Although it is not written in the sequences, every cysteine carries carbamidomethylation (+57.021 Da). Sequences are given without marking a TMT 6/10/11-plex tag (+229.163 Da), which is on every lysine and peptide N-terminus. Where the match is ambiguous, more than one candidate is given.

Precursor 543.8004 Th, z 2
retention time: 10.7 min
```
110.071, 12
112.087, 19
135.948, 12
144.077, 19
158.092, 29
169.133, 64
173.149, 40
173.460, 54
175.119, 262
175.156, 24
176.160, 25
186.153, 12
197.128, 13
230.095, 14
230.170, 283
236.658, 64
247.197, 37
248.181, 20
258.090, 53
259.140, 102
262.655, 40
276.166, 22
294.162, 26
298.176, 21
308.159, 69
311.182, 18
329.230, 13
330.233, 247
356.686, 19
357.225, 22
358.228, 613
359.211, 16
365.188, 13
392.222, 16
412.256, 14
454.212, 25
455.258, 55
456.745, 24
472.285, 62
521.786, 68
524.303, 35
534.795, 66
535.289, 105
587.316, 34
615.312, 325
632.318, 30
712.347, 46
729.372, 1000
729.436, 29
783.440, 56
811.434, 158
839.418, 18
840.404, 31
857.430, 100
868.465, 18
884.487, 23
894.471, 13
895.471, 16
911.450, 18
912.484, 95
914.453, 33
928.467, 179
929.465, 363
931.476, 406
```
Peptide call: QPCPVTR
Posterior probability: 0.98
Competing matches: none
Modified residues: only the fixed ones; Chemical formula: C43[13C]4H80N13[15N]O13S; Intensity explained: 67%; Bond coverage: 5 of 6; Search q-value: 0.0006; From protein: Glyceraldehyde-3-phosphate dehydrogenase, testis-specific (GAPDHS, O14556); Species: Homo sapiens; Measured neutral mass: 1085.586 Da; Stretches of unproven order: P4-V5
Peak annotations:
ion	m/z
immonium R-NH3	112.087
y1-NH3	158.092
internal PV-CO	169.133
y1	175.119
internal PV	197.128
internal PC-CO	230.095
cleaved tag	230.170
internal PC	258.090
y2-NH3	259.140
y2	276.166
internal PVT	298.176
a1	330.233
y3-H2O	357.225
b1	358.228
y6++	365.188
internal PCPV	454.212
y4-NH3	455.258
y4	472.285
p-H2O++	534.795
p-NH3++	535.289
a3	587.316
b3	615.312
y5	632.318
y6-NH3	712.347
y6	729.372
a5	783.440
b5	811.434
a6	884.487
b6-H2O	894.471
b6	912.484

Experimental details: In terms of species, the sample is from Homo sapiens. Digestion: trypsin. Spectra from Orbitrap Fusion, fragmentation method HCD.